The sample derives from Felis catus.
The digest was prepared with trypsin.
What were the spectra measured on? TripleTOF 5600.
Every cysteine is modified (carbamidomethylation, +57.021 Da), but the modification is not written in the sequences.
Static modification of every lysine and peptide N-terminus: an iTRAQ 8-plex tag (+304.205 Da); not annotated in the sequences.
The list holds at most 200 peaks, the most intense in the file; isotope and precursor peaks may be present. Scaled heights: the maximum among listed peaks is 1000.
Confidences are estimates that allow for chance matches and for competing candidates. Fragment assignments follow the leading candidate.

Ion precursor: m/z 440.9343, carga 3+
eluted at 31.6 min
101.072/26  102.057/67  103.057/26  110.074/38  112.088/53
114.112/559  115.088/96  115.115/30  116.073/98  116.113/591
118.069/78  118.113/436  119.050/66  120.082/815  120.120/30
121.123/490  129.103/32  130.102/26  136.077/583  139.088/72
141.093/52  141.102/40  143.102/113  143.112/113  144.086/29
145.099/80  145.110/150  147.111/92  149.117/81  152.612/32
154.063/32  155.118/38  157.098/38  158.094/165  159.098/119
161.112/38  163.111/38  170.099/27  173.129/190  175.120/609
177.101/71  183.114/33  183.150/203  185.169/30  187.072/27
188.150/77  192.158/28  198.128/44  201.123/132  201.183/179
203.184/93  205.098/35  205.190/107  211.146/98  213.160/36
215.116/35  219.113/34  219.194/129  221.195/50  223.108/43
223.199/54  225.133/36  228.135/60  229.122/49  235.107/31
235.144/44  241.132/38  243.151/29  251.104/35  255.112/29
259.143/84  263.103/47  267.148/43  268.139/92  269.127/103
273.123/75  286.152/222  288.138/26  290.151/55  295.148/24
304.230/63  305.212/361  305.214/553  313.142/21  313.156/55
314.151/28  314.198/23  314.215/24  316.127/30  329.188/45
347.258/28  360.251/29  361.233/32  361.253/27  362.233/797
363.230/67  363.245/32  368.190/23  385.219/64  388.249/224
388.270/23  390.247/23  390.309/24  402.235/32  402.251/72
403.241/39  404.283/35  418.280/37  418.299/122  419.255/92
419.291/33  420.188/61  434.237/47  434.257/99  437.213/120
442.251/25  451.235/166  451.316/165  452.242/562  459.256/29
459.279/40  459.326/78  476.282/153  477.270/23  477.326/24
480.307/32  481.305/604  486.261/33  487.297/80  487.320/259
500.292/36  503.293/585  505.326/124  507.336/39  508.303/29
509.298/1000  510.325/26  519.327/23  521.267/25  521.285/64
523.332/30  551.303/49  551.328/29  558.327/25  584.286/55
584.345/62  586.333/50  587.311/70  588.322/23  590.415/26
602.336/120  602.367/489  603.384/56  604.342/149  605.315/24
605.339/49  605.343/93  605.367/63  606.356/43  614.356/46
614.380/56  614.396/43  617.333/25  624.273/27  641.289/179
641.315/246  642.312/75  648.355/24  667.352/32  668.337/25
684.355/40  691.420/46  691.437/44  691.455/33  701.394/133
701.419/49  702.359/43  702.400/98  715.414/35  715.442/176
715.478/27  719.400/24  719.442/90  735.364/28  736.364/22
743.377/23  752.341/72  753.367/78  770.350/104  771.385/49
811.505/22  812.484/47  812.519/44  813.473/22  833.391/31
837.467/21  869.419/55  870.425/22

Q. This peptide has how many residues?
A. A total of 9 residues.

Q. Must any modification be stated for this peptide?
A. No, none.

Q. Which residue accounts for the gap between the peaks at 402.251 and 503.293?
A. Peak-to-peak difference 101.042; matches threonine (T), residue mass 101.048.

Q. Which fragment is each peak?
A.
y1+ +R: 175.120
y3+ +VQ: 402.251
y4+ +T: 503.293
y5+ +V: 602.367
y6+ +L: 715.442
y7+ +P: 812.484
b1+ +G: 362.233
b2+ +F: 509.298
b3+ +P: 606.356
b4+ +L: 719.442
y1-NH3+: 158.094
y2-NH3+: 286.152
y3-NH3+: 385.219
y4-NH3+: 486.261
y5-H2O+: 584.345
b4-H2O+: 701.419
a2+: 481.305
internal PLVTV: 510.325
Imm-Q: 101.072
Imm-R-NH3: 112.088
cleaved tag: 305.212
tag reporter: 114.112
tag reporter: 115.115
tag reporter: 116.113
tag reporter: 118.113
tag reporter: 120.120

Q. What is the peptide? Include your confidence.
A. GFPLVTVQR (99%)

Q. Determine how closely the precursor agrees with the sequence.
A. Calc. m/z 440.9362, error -4.4 ppm.